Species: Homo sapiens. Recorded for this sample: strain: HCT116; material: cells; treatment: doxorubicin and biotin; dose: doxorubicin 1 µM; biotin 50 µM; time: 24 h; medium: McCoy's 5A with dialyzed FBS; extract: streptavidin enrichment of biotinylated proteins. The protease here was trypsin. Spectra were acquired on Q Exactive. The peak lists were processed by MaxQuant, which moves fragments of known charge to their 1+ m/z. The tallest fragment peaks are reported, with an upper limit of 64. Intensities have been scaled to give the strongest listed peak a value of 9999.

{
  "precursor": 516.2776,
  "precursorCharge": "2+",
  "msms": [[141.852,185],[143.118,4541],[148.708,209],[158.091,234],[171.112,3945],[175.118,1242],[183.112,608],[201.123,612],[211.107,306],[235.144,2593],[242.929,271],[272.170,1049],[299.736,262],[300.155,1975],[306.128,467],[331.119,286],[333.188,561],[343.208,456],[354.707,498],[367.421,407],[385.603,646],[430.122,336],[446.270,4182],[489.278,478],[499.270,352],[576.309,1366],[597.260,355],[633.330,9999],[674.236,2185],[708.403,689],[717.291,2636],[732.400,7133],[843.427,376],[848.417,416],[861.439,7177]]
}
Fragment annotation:
- y1, 175.118
- y4, 489.278
- y5, 576.309
- y6, 633.330
- y7, 732.400
- y8, 861.439
- b2, 171.112
- b3, 300.155
- y1-NH3, 158.091
- y8-H2O, 843.427
- a2, 143.118
Candidate: AVEVGSTNVR, near certain
Calculated monoisotopic mass: 1030.5407 Da; Error: -0.1 ppm; Bonds covered: 6 of 9; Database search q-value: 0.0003; Measured neutral mass: 1030.541 Da; Cleavage: one end was not made by the enzyme